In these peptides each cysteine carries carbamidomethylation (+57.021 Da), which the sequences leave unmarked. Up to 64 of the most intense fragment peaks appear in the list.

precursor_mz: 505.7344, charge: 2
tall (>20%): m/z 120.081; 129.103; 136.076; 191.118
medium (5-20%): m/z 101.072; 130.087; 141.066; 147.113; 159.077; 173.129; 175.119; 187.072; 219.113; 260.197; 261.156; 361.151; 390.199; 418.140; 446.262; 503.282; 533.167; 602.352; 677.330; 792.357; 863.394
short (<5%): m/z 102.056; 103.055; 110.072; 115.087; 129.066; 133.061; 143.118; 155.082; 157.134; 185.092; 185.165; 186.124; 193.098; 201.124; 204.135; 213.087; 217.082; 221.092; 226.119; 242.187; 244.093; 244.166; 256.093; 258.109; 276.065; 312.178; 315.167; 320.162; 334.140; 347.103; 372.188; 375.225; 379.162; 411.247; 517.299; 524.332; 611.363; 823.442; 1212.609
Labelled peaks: 147.113 y_1 +K, 260.197 y_2 +I, 375.225 y_3 +D, 446.262 y_4 +A, 517.299 y_5 +A, 677.330 y_6 +C, 792.357 y_7 +D, 863.394 y_8 +A, 219.113 b_2 +FA, 334.140 b_3 +D, 129.103 y_1-H2O, 130.087 y_1-NH3, 242.187 y_2-H2O, 191.118 a_2, 159.077 internal-AD-CO, 187.072 internal-AD, 258.109 internal-AAD, 276.065 internal-DC, 347.103 internal-ADC, 418.140 internal-ADCA, 120.081 immonium F
First choice: FADCAADIK
ID confidence: 99%
Chemical formula: C43H67N11O15S
Calculated mass: 1009.4539 Da
Precursor error: +0.4 ppm
Explained intensity: 62%
Cleavages seen: 8 of 8
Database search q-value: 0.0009
Protein's organism: Mus musculus
Observed mass: 1009.454 Da
Termini: one end was not made by the enzyme
Order not fixed by the main ion series: none

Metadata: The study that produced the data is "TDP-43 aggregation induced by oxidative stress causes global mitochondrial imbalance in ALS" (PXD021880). This one is from Mus musculus. Proteins were cut into peptides with trypsin. Mass spectrometer: Q Exactive HF. Processing: isotope clusters collapsed and converted to charge 1; other peaks left as measured.